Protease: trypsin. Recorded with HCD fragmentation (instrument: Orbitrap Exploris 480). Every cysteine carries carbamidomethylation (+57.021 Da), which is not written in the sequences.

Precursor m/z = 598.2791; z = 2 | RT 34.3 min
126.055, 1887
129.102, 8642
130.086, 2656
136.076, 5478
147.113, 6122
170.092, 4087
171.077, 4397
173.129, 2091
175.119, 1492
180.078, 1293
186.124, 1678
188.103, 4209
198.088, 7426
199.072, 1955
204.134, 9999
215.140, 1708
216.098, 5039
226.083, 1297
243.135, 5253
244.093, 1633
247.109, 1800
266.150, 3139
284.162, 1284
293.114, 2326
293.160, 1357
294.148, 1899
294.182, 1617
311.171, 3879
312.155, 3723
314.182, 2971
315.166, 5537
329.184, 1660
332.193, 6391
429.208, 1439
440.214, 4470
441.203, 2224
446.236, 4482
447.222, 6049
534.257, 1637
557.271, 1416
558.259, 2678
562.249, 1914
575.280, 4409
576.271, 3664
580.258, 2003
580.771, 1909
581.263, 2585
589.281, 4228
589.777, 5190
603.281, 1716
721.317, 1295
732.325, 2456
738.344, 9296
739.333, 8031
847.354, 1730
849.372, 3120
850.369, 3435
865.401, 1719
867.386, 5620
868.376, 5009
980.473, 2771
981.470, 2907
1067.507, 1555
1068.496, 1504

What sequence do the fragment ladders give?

The precursor at m/z 598.2791 with charge 2+ has a neutral mass of 1194.544 Da.

From a start of water plus a proton (19.018), the y ions read from the C-terminal end:
y1 147.113: +128.095 = K
y2 204.134: +57.021 = G
y3 332.193: +128.059 = Q
y4 446.236: +114.043 = N
y5 575.280: +129.044 = E
y6 738.344: +163.064 = Y
y7 867.386: +129.042 = E
y8 980.473: +113.087 = L/I
y9 1067.507: +87.034 = S
Mass difference, last y ion to MH+: 128.04 = Q

b series, N-terminal residue first, counted from a proton (1.007):
b2 216.098: +215.091 = possibly N + T, or Q + S (order not shown)
b3 329.184: +113.086 = L/I

Peptide: QSLEYENQGK | calculated mass: 1194.552 Da. Telling L from I takes more than these masses.

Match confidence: 90%
Ion assignments:
147.113,y1
204.134,y2
332.193,y3
446.236,y4
575.280,y5
738.344,y6
867.386,y7
980.473,y8
1067.507,y9
534.257,y9^2
216.098,b2
329.184,b3
129.102,y1-H2O
130.086,y1-NH3
186.124,y2-H2O
314.182,y3-H2O
315.166,y3-NH3
429.208,y4-NH3
557.271,y5-H2O
721.317,y6-NH3
849.372,y7-H2O
198.088,b2-H2O
199.072,b2-NH3
311.171,b3-H2O
312.155,b3-NH3
440.214,b4-H2O
441.203,b4-NH3
603.281,b5-H2O
732.325,b6-H2O
847.354,b7-NH3
188.103,a2
589.281,parent-H2O^2
589.777,parent-NH3^2
215.140,int LE-CO
226.083,int EN-H2O
243.135,int LE
244.093,int EN
293.114,int EY
136.076,Imm-Y
981.470,y8 13C